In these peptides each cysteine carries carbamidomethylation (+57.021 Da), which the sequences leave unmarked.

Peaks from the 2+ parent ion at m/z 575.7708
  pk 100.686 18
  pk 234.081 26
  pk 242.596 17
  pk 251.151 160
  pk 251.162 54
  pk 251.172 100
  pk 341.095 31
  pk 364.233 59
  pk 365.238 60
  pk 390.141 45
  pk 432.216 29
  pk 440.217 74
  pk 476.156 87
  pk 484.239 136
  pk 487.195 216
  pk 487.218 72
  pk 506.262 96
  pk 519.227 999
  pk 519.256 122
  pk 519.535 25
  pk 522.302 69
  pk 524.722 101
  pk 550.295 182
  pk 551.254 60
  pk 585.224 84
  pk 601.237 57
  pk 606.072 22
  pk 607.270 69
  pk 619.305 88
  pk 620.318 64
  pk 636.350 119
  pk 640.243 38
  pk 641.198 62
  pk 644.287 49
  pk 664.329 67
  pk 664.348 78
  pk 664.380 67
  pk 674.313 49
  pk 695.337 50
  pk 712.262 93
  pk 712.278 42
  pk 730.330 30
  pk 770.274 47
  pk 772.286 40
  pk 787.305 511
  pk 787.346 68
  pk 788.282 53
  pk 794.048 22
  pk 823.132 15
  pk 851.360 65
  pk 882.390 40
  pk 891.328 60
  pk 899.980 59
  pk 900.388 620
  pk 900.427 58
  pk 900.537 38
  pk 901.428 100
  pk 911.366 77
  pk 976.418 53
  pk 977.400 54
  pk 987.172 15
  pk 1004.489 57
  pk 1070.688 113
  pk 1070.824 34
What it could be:
1) IHIGENPY(+79.97)K (confidence 0.99)
Modifications: phosphorylation on Y8
Chemical formula: C49H76N13O17P
Precursor mass error: +4.4 ppm
Intensity explained: 53%
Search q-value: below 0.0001
From protein: Zinc finger protein 629 (ZNF629, Q9UEG4)
Species: Homo sapiens
Explained peaks:
  pk 100.686 18 [n/a]
  pk 234.081 26 [n/a]
  pk 242.596 17 [n/a]
  pk 251.151 160 [b2]
  pk 251.162 54 [n/a]
  pk 251.172 100 [n/a]
  pk 341.095 31 [n/a]
  pk 364.233 59 [b3]
  pk 365.238 60 [n/a]
  pk 390.141 45 [y2]
  pk 432.216 29 [n/a]
  pk 440.217 74 [n/a]
  pk 476.156 87 [n/a]
  pk 484.239 136 [n/a]
  pk 487.195 216 [y3]
  pk 487.218 72 [n/a]
  pk 506.262 96 [n/a]
  pk 519.227 999 [y8^2]
  pk 519.256 122 [n/a]
  pk 519.535 25 [n/a]
  pk 522.302 69 [a5]
  pk 524.722 101 [n/a]
  pk 550.295 182 [b5]
  pk 551.254 60 [n/a]
  pk 585.224 84 [n/a]
  pk 601.237 57 [y4]
  pk 606.072 22 [n/a]
  pk 607.270 69 [n/a]
  pk 619.305 88 [n/a]
  pk 620.318 64 [n/a]
  pk 636.350 119 [a6]
  pk 640.243 38 [n/a]
  pk 641.198 62 [n/a]
  pk 644.287 49 [n/a]
  pk 664.329 67 [n/a]
  pk 664.348 78 [b6]
  pk 664.380 67 [n/a]
  pk 674.313 49 [n/a]
  pk 695.337 50 [n/a]
  pk 712.262 93 [n/a]
  pk 712.278 42 [y5-H2O]
  pk 730.330 30 [n/a]
  pk 770.274 47 [y6-NH3]
  pk 772.286 40 [n/a]
  pk 787.305 511 [y6]
  pk 787.346 68 [n/a]
  pk 788.282 53 [n/a]
  pk 794.048 22 [n/a]
  pk 823.132 15 [n/a]
  pk 851.360 65 [n/a]
  pk 882.390 40 [y7-H2O]
  pk 891.328 60 [n/a]
  pk 899.980 59 [n/a]
  pk 900.388 620 [y7]
  pk 900.427 58 [n/a]
  pk 900.537 38 [n/a]
  pk 901.428 100 [n/a]
  pk 911.366 77 [n/a]
  pk 976.418 53 [n/a]
  pk 977.400 54 [n/a]
  pk 987.172 15 [n/a]
  pk 1004.489 57 [n/a]
  pk 1070.688 113 [n/a]
  pk 1070.824 34 [n/a]

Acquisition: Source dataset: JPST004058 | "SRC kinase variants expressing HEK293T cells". The material is from Homo sapiens. The digestion used trypsin.